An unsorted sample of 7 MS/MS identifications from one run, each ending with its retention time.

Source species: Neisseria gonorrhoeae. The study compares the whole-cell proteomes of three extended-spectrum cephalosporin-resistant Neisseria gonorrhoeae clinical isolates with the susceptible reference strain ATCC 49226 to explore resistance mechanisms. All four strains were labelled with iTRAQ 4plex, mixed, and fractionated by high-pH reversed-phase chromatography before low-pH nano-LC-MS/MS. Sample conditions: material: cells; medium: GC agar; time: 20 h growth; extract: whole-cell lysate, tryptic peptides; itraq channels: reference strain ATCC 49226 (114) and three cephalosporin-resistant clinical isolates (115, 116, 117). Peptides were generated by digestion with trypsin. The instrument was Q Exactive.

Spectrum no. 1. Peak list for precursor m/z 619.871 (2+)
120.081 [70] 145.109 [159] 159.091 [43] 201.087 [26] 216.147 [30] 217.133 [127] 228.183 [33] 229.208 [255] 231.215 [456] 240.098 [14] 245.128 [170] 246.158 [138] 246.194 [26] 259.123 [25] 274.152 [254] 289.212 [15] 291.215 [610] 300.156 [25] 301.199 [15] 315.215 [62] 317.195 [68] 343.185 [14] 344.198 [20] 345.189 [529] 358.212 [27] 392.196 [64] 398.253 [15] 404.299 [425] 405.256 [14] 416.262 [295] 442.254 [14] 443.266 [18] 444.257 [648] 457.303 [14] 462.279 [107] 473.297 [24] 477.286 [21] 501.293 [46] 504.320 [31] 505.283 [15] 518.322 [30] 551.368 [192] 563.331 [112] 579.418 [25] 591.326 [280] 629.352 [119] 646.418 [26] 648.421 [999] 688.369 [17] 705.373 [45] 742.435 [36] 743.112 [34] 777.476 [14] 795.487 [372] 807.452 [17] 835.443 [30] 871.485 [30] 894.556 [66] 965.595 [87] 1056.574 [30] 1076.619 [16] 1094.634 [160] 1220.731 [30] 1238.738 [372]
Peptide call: [+144.1021]-EAVFPFIK[+144.1021]
How sure: 0.99
Labelled peaks:
120.081 [70][F immonium] 145.109 [159][tag ion] 159.091 [43][?] 201.087 [26][?] 216.147 [30][?] 217.133 [127][internal FP-CO] 228.183 [33][?] 229.208 [255][?] 231.215 [456][?] 240.098 [14][?] 245.128 [170][internal FP] 246.158 [138][a1] 246.194 [26][?] 259.123 [25][?] 274.152 [254][b1] 289.212 [15][?] 291.215 [610][y1] 300.156 [25][?] 301.199 [15][?] 315.215 [62][?] 317.195 [68][a2] 343.185 [14][?] 344.198 [20][internal VFP] 345.189 [529][b2] 358.212 [27][internal PFI] 392.196 [64][internal FPF] 398.253 [15][?] 404.299 [425][y2] 405.256 [14][?] 416.262 [295][a3] 442.254 [14][?] 443.266 [18][?] 444.257 [648][b3] 457.303 [14][?] 462.279 [107][?] 473.297 [24][?] 477.286 [21][?] 501.293 [46][?] 504.320 [31][?] 505.283 [15][internal FPFI] 518.322 [30][?] 551.368 [192][y3] 563.331 [112][a4] 579.418 [25][?] 591.326 [280][b4] 629.352 [119][?] 646.418 [26][?] 648.421 [999][y4] 688.369 [17][?] 705.373 [45][?] 742.435 [36][?] 743.112 [34][?] 777.476 [14][?] 795.487 [372][y5] 807.452 [17][a6] 835.443 [30][b6] 871.485 [30][?] 894.556 [66][y6] 965.595 [87][y7] 1056.574 [30][?] 1076.619 [16][?] 1094.634 [160][?] 1220.731 [30][?] 1238.738 [372][parent]
RT: 73.5 min

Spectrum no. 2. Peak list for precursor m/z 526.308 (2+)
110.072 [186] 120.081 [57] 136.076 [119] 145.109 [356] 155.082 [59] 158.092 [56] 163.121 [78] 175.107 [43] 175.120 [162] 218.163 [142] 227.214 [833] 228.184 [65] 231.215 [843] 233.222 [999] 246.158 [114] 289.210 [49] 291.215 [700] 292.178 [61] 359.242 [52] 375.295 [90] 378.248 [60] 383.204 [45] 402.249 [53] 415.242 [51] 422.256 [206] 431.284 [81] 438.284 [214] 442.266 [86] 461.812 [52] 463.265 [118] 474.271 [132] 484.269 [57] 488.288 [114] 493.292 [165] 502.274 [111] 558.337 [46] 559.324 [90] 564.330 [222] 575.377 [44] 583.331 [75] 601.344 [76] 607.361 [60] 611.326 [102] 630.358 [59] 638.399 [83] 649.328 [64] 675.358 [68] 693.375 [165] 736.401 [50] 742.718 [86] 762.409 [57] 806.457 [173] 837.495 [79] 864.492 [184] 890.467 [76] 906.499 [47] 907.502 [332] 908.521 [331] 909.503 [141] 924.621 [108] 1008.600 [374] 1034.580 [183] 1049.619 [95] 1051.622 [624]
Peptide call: [+144.1021]-TLEAAMK[+144.1021]
How sure: 0.99
Labelled peaks:
110.072 [186][?] 120.081 [57][?] 136.076 [119][?] 145.109 [356][tag ion] 155.082 [59][?] 158.092 [56][?] 163.121 [78][?] 175.107 [43][?] 175.120 [162][?] 218.163 [142][a1] 227.214 [833][?] 228.184 [65][?] 231.215 [843][?] 233.222 [999][?] 246.158 [114][b1] 289.210 [49][?] 291.215 [700][y1] 292.178 [61][?] 359.242 [52][b2] 375.295 [90][?] 378.248 [60][?] 383.204 [45][?] 402.249 [53][?] 415.242 [51][?] 422.256 [206][y2] 431.284 [81][?] 438.284 [214][?] 442.266 [86][?] 461.812 [52][?] 463.265 [118][?] 474.271 [132][?] 484.269 [57][?] 488.288 [114][b3] 493.292 [165][y3] 502.274 [111][?] 558.337 [46][?] 559.324 [90][b4] 564.330 [222][y4] 575.377 [44][?] 583.331 [75][?] 601.344 [76][?] 607.361 [60][?] 611.326 [102][?] 630.358 [59][b5] 638.399 [83][?] 649.328 [64][?] 675.358 [68][y5-H2O] 693.375 [165][y5] 736.401 [50][?] 742.718 [86][?] 762.409 [57][?] 806.457 [173][y6] 837.495 [79][?] 864.492 [184][?] 890.467 [76][?] 906.499 [47][?] 907.502 [332][?] 908.521 [331][?] 909.503 [141][?] 924.621 [108][?] 1008.600 [374][?] 1034.580 [183][?] 1049.619 [95][?] 1051.622 [624][?]
RT: 37.0 min

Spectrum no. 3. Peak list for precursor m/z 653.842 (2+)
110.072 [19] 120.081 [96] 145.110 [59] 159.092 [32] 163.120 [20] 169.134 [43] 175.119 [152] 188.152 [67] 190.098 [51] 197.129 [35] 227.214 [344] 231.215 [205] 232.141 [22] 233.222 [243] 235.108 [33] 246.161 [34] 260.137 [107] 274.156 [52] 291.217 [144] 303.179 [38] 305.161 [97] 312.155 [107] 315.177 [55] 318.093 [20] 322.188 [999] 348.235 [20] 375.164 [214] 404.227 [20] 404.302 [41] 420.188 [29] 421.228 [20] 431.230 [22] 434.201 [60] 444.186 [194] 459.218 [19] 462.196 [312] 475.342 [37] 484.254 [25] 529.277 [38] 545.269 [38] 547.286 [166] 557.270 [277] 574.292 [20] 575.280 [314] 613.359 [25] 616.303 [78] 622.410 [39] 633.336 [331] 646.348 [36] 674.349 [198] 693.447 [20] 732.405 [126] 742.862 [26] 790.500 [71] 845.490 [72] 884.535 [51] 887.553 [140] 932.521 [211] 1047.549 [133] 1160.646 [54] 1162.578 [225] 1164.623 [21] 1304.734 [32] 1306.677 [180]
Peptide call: [+144.1021]-DDSLVPVDFR
How sure: 0.99
Labelled peaks:
110.072 [19][?] 120.081 [96][F immonium] 145.110 [59][tag ion] 159.092 [32][?] 163.120 [20][?] 169.134 [43][internal VP-CO] 175.119 [152][y1] 188.152 [67][?] 190.098 [51][?] 197.129 [35][internal VP] 227.214 [344][?] 231.215 [205][?] 232.141 [22][a1] 233.222 [243][?] 235.108 [33][?] 246.161 [34][?] 260.137 [107][b1] 274.156 [52][?] 291.217 [144][?] 303.179 [38][?] 305.161 [97][y2-NH3] 312.155 [107][internal PVD] 315.177 [55][?] 318.093 [20][?] 322.188 [999][y2] 348.235 [20][?] 375.164 [214][b2] 404.227 [20][?] 404.302 [41][?] 420.188 [29][y3-NH3] 421.228 [20][?] 431.230 [22][?] 434.201 [60][a3] 444.186 [194][b3-H2O] 459.218 [19][?] 462.196 [312][b3] 475.342 [37][?] 484.254 [25][?] 529.277 [38][?] 545.269 [38][?] 547.286 [166][a4] 557.270 [277][b4-H2O] 574.292 [20][?] 575.280 [314][b4] 613.359 [25][?] 616.303 [78][?] 622.410 [39][?] 633.336 [331][y5] 646.348 [36][?] 674.349 [198][b5] 693.447 [20][?] 732.405 [126][y6] 742.862 [26][?] 790.500 [71][?] 845.490 [72][y7] 884.535 [51][?] 887.553 [140][?] 932.521 [211][y8] 1047.549 [133][y9] 1160.646 [54][?] 1162.578 [225][?] 1164.623 [21][?] 1304.734 [32][?] 1306.677 [180][parent]
RT: 67.0 min

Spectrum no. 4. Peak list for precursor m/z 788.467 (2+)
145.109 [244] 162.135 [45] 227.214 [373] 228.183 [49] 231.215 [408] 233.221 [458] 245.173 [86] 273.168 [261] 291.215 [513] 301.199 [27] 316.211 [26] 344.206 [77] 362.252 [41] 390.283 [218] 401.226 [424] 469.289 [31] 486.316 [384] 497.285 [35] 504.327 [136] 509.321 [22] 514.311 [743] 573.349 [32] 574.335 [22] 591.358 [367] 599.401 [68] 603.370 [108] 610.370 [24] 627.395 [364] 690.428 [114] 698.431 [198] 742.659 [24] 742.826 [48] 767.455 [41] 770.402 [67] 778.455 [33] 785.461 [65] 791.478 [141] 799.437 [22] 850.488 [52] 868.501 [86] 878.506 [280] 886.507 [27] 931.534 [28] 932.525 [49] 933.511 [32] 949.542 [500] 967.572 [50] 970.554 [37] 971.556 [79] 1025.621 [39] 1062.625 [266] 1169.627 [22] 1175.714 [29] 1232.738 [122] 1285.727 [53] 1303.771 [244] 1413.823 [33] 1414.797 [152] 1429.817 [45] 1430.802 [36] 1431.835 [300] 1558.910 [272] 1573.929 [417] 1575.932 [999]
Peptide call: [+144.1021]-QAGLIASTVSNVK[+144.1021]
How sure: 0.99
Labelled peaks:
145.109 [244][tag ion] 162.135 [45][?] 227.214 [373][?] 228.183 [49][?] 231.215 [408][?] 233.221 [458][?] 245.173 [86][a1] 273.168 [261][b1] 291.215 [513][y1] 301.199 [27][?] 316.211 [26][a2] 344.206 [77][b2] 362.252 [41][?] 390.283 [218][y2] 401.226 [424][b3] 469.289 [31][?] 486.316 [384][y3-H2O] 497.285 [35][b4-NH3] 504.327 [136][y3] 509.321 [22][?] 514.311 [743][b4] 573.349 [32][y4-H2O] 574.335 [22][y4-NH3] 591.358 [367][y4] 599.401 [68][a5] 603.370 [108][?] 610.370 [24][b5-NH3] 627.395 [364][b5] 690.428 [114][y5] 698.431 [198][b6] 742.659 [24][?] 742.826 [48][?] 767.455 [41][b7-H2O] 770.402 [67][?] 778.455 [33][?] 785.461 [65][b7] 791.478 [141][y6] 799.437 [22][?] 850.488 [52][?] 868.501 [86][b8-H2O] 878.506 [280][y7] 886.507 [27][b8] 931.534 [28][y8-H2O] 932.525 [49][y8-NH3] 933.511 [32][?] 949.542 [500][y8] 967.572 [50][b9-H2O] 970.554 [37][?] 971.556 [79][?] 1025.621 [39][?] 1062.625 [266][y9] 1169.627 [22][b11-NH3] 1175.714 [29][y10] 1232.738 [122][y11] 1285.727 [53][b12] 1303.771 [244][y12] 1413.823 [33][?] 1414.797 [152][?] 1429.817 [45][?] 1430.802 [36][?] 1431.835 [300][?] 1558.910 [272][?] 1573.929 [417][?] 1575.932 [999][parent]
RT: 55.9 min

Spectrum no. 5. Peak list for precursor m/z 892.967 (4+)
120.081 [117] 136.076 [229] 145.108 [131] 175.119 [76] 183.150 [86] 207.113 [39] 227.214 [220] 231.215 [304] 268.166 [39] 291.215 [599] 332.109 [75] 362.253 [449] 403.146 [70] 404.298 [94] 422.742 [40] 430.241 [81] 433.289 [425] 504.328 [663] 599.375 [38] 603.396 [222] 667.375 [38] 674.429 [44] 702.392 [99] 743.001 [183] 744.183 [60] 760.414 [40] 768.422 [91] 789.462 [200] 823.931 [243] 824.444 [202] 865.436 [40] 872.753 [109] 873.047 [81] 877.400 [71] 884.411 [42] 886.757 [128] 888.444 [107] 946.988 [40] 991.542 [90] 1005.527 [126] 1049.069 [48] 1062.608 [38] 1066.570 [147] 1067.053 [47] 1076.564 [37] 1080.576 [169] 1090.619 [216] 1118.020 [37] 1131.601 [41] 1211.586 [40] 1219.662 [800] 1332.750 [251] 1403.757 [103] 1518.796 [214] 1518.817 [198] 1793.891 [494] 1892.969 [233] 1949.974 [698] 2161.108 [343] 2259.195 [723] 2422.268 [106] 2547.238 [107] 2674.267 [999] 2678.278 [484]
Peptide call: [+144.1021]-RAVQGTSFVELADQM[+15.9949]VGPLVYAASEDAVAAAK[+144.1021]
How sure: 0.99
Labelled peaks:
120.081 [117][F immonium] 136.076 [229][Y immonium] 145.108 [131][tag ion] 175.119 [76][?] 183.150 [86][?] 207.113 [39][?] 227.214 [220][?] 231.215 [304][?] 268.166 [39][internal GPL] 291.215 [599][y1] 332.109 [75][internal SED] 362.253 [449][y2] 403.146 [70][internal ASED] 404.298 [94][?] 422.742 [40][b7^2] 430.241 [81][?] 433.289 [425][y3] 504.328 [663][y4] 599.375 [38][b4] 603.396 [222][y5] 667.375 [38][?] 674.429 [44][y6] 702.392 [99][b12^2] 743.001 [183][?] 744.183 [60][?] 760.414 [40][?] 768.422 [91][?] 789.462 [200][y7] 823.931 [243][b14^2] 824.444 [202][?] 865.436 [40][?] 872.753 [109][?] 873.047 [81][?] 877.400 [71][?] 884.411 [42][?] 886.757 [128][?] 888.444 [107][b15-H2O^2] 946.988 [40][b16^2] 991.542 [90][b8] 1005.527 [126][y9] 1049.069 [48][?] 1062.608 [38][?] 1066.570 [147][?] 1067.053 [47][?] 1076.564 [37][y10] 1080.576 [169][b19^2] 1090.619 [216][b9] 1118.020 [37][?] 1131.601 [41][?] 1211.586 [40][?] 1219.662 [800][b10] 1332.750 [251][b11] 1403.757 [103][b12] 1518.796 [214][b13] 1518.817 [198][?] 1793.891 [494][b15] 1892.969 [233][b16] 1949.974 [698][b17] 2161.108 [343][?] 2259.195 [723][b20] 2422.268 [106][b21] 2547.238 [107][?] 2674.267 [999][?] 2678.278 [484][?]
RT: 111.9 min

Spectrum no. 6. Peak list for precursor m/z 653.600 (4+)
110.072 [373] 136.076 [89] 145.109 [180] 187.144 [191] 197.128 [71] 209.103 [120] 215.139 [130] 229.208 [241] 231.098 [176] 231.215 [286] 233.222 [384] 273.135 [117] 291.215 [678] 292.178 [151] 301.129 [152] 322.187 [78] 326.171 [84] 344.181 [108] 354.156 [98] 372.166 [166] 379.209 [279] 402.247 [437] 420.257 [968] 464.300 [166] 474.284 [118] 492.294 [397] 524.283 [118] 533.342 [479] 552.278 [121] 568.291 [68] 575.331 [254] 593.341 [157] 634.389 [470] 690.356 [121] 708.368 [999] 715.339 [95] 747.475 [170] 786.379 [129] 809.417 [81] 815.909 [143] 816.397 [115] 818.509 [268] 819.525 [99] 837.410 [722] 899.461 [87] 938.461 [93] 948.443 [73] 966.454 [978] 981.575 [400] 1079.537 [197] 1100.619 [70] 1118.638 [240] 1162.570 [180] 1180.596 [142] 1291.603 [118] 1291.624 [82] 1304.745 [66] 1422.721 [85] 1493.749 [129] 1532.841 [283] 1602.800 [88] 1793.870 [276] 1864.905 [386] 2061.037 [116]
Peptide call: [+144.1021]-FSITDEEITELAHYALTIEK[+144.1021]
How sure: 0.99
Labelled peaks:
110.072 [373][H immonium] 136.076 [89][Y immonium] 145.109 [180][tag ion] 187.144 [191][internal IT-CO] 197.128 [71][internal IT-H2O] 209.103 [120][internal AH] 215.139 [130][internal IT] 229.208 [241][?] 231.098 [176][internal TE] 231.215 [286][?] 233.222 [384][?] 273.135 [117][internal HY-CO] 291.215 [678][y1] 292.178 [151][b1] 301.129 [152][internal HY] 322.187 [78][internal LAH] 326.171 [84][internal EIT-H2O] 344.181 [108][internal EIT] 354.156 [98][?] 372.166 [166][internal AHY] 379.209 [279][b2] 402.247 [437][y2-H2O] 420.257 [968][y2] 464.300 [166][a3] 474.284 [118][b3-H2O] 492.294 [397][b3] 524.283 [118][?] 533.342 [479][y3] 552.278 [121][?] 568.291 [68][?] 575.331 [254][b4-H2O] 593.341 [157][b4] 634.389 [470][y4] 690.356 [121][b5-H2O] 708.368 [999][b5] 715.339 [95][?] 747.475 [170][y5] 786.379 [129][?] 809.417 [81][a6] 815.909 [143][b13^2] 816.397 [115][?] 818.509 [268][y6] 819.525 [99][?] 837.410 [722][b6] 899.461 [87][?] 938.461 [93][a7] 948.443 [73][b7-H2O] 966.454 [978][b7] 981.575 [400][y7] 1079.537 [197][b8] 1100.619 [70][y8-H2O] 1118.638 [240][y8] 1162.570 [180][b9-H2O] 1180.596 [142][b9] 1291.603 [118][?] 1291.624 [82][b10-H2O] 1304.745 [66][?] 1422.721 [85][b11] 1493.749 [129][b12] 1532.841 [283][y12] 1602.800 [88][?] 1793.870 [276][b14] 1864.905 [386][b15] 2061.037 [116][b17-H2O]
RT: 116.7 min

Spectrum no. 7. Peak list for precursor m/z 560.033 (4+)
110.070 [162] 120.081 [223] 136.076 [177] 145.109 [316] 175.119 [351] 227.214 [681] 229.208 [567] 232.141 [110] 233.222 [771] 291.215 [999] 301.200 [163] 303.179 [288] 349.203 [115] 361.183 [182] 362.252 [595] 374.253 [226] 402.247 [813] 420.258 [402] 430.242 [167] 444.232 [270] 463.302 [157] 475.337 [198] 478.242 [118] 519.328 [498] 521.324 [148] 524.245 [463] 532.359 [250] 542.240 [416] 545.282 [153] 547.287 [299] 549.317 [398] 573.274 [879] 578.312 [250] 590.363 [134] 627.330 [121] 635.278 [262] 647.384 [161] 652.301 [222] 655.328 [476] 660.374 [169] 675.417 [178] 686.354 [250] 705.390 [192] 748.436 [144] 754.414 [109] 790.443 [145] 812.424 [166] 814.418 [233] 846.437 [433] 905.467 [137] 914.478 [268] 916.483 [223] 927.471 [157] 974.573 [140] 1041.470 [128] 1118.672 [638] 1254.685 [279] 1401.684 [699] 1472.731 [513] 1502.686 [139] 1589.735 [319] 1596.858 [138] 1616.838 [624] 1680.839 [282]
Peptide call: [+144.1021]-SAVFVSHDREEALQYADR
How sure: 0.99
Labelled peaks:
110.070 [162][H immonium] 120.081 [223][F immonium] 136.076 [177][Y immonium] 145.109 [316][tag ion] 175.119 [351][y1] 227.214 [681][?] 229.208 [567][?] 232.141 [110][b1] 233.222 [771][?] 291.215 [999][?] 301.200 [163][?] 303.179 [288][b2] 349.203 [115][?] 361.183 [182][y3] 362.252 [595][?] 374.253 [226][a3] 402.247 [813][b3] 420.258 [402][?] 430.242 [167][?] 444.232 [270][?] 463.302 [157][?] 475.337 [198][?] 478.242 [118][?] 519.328 [498][?] 521.324 [148][a4] 524.245 [463][y4] 532.359 [250][?] 542.240 [416][?] 545.282 [153][?] 547.287 [299][?] 549.317 [398][b4] 573.274 [879][?] 578.312 [250][?] 590.363 [134][?] 627.330 [121][?] 635.278 [262][y5-NH3] 647.384 [161][?] 652.301 [222][y5] 655.328 [476][?] 660.374 [169][?] 675.417 [178][?] 686.354 [250][?] 705.390 [192][?] 748.436 [144][?] 754.414 [109][?] 790.443 [145][?] 812.424 [166][?] 814.418 [233][?] 846.437 [433][?] 905.467 [137][?] 914.478 [268][?] 916.483 [223][?] 927.471 [157][?] 974.573 [140][?] 1041.470 [128][?] 1118.672 [638][?] 1254.685 [279][?] 1401.684 [699][b11] 1472.731 [513][b12] 1502.686 [139][y12] 1589.735 [319][y13] 1596.858 [138][?] 1616.838 [624][?] 1680.839 [282][?]
Probably mixed in: [+144.1021]-GAGNEIQLTDGIAK[+144.1021] (3+), giving y1 291.215, y2 362.252, b4 444.232, y3 475.337, y4 532.359, b5 573.274, y5 647.384, y6 748.436, b7 814.418
RT: 53.0 min